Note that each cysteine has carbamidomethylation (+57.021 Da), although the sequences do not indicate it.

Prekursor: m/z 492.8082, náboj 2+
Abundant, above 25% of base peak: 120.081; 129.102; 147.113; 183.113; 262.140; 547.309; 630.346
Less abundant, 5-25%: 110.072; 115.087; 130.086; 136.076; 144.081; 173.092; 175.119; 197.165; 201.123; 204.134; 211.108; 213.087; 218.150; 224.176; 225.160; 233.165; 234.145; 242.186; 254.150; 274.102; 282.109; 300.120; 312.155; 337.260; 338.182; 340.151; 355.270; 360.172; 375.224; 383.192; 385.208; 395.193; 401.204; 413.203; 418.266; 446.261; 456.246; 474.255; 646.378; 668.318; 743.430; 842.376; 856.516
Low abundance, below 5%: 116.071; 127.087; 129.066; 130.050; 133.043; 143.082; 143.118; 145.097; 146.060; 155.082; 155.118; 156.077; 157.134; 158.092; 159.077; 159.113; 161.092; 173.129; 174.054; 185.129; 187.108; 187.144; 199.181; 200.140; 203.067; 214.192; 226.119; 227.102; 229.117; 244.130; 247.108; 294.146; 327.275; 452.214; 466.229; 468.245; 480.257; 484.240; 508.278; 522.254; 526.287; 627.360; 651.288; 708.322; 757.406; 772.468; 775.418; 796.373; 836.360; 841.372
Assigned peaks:
147.113,y1 +K
218.150,y2 +A
418.266,y4 +SI
630.346,y6 +PD
743.430,y7 +I
856.516,y8 +L
242.186,b2 +KL
355.270,b3 +I
129.102,y1-H2O
130.086,y1-NH3
200.140,y2-H2O
201.123,y2-NH3
224.176,b2-H2O
225.160,b2-NH3
337.260,b3-H2O
214.192,a2
327.275,a3
282.109,int PDS-H2O
300.120,int PDS
413.203,int IPDS
484.240,int PDSIA
Proposed sequence: KLIPDSIAK
Conf.: 99%
Elemental formula: C45H81N11O13
Precursor mass error: +0.3 ppm
Share of listed intensity explained: 34%
Cleavages seen: 6 of 8
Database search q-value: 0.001
Specificity: one end was not made by the enzyme

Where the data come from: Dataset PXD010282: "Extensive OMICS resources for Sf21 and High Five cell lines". Species in the dataset: Spodoptera frugiperda and Trichoplusia ni. Sample conditions: strain: Sf21; material: cells; extract: tryptic peptides, high pH reversed-phase prefractionated; method: MaxQuant Andromeda peak list, HCD FTMS. The digest was prepared with trypsin. Fragment peaks have been charge-reduced to 1+ wherever their charge could be determined.